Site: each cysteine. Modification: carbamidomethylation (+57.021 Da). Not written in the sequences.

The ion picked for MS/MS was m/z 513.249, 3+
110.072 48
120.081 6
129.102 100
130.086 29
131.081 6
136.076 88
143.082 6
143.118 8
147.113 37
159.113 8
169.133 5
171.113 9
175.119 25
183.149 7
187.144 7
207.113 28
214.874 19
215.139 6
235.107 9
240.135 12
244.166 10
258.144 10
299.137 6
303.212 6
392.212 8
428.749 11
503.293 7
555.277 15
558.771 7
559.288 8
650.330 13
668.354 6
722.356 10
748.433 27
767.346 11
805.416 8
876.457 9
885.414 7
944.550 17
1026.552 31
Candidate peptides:
- LGSM[+15.9949]QEAHIYSSAK - confident, 99%
Formula: C65H104N18O23S; Calculated monoisotopic mass: 1536.7242 Da; Matched intensity: 57%; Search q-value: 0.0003; Observed mass: 1536.725 Da
Ion assignments: 110.07 is imm(H), 129.10 is y1-H2O, 130.09 is y1-NH3, 136.08 is imm(Y), 143.12 is a2, 147.11 is y1, 171.11 is b2, 240.14 is b3-H2O, 258.14 is b3, 392.21 is y4, 555.28 is y5, 558.77 is y10-NH3²⁺, 668.35 is y6, 805.42 is y7, 876.46 is y8

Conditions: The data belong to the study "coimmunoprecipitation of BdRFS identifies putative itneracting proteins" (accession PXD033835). Organism of origin: Brachypodium distachyon. The sample: material: leaf; health: healthy; extract: co-immunoprecipitation eluate, in-gel trypsin digest. Enzymatic digestion was performed using trypsin. MS instrument: Q Exactive HF. Fragments with a clear isotope pattern were recalculated as singly charged ions.